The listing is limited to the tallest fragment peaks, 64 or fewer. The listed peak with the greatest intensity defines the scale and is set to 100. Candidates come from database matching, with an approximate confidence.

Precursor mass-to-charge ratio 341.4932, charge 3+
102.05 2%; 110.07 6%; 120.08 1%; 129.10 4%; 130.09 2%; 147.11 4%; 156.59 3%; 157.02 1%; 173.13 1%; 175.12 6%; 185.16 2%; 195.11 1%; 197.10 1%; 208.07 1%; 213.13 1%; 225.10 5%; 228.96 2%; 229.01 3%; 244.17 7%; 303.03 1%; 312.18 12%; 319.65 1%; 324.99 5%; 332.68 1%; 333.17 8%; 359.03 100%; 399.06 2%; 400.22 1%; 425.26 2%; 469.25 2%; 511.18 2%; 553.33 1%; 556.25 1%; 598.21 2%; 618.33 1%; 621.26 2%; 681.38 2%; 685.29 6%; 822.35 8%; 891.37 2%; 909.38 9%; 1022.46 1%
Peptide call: LSHEEDHR
Confidence: high
Also possible: none in contention
PTMs: none
Calculated monoisotopic mass: 1021.4577 Da
Error: +0.0 ppm
Share of listed intensity explained: 26%
Bond coverage: 6 of 7
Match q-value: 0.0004
Neutral mass: 1021.458 Da
Order taken from the database: E5-D6
Peaks accounted for: 312.18 (y2), 909.38 (y7), 822.35 (y6), 175.12 (y1), 685.29 (y5), 110.07 (H immonium), 156.59 (y2^2), 102.05 (E immonium), 891.37 (y7-H2O), 511.18 (internal HEED), 556.25 (y4), 173.13 (a2), 1022.46 (parent)

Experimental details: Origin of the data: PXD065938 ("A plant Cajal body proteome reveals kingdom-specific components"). The sample was prepared from Nicotiana benthamiana. Recorded for this sample: material: leaf nuclear fractions and isolated Cajal bodies; extract: fluorescence-activated sorted nuclei and particles, crosslink reversed; method: label-free, Orbitrap Exploris 480, top20 HCD; pooled peak list. The proteins were cleaved with trypsin. Where isotope peaks gave a fragment's charge, it was converted to its singly charged m/z.